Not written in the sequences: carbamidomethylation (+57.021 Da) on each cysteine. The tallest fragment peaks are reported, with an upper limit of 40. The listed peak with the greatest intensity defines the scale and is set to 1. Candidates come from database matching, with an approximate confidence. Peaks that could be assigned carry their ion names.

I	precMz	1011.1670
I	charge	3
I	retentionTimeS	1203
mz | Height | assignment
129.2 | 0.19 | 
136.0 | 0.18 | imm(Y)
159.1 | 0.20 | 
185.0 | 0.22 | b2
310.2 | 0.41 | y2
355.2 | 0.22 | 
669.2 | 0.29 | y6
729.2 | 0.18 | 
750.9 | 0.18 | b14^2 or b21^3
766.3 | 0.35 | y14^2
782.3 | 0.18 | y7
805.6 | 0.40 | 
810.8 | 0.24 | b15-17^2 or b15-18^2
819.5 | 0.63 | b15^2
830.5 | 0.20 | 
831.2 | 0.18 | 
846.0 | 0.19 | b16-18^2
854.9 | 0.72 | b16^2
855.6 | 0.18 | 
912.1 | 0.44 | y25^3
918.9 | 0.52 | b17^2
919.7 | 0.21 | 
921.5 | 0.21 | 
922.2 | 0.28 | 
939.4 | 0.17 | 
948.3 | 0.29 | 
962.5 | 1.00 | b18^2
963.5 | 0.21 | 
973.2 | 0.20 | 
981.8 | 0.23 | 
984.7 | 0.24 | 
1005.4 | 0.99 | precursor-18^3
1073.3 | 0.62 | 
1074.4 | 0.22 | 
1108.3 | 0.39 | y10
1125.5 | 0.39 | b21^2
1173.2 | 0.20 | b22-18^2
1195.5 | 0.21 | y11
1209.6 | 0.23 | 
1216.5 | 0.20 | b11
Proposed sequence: SPNPEPLRPIDNIGHAQSPNDISNASYK
Confidence: 90%
Molecular formula: C130H203N39O45; Mass error: -0.1 ppm; Share of listed intensity explained: 62%; Bond coverage: 11 of 27; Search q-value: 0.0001; Protein match: Anastral spindle 2, isoform A (ana2, Q9XZ31); Protein's organism: Drosophila melanogaster; Order not fixed by the main ion series: S1-P2, P4-D11, N12-G14, P19-D21, S23-S26, Y27-K28

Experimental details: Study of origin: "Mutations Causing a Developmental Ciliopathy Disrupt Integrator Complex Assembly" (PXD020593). Species in the dataset: Drosophila melanogaster and Homo sapiens. The sample: strain: S2. Proteins were digested with trypsin. The data come from Orbitrap Fusion. Low-resolution MS/MS; allow 0.5 m/z on fragment masses.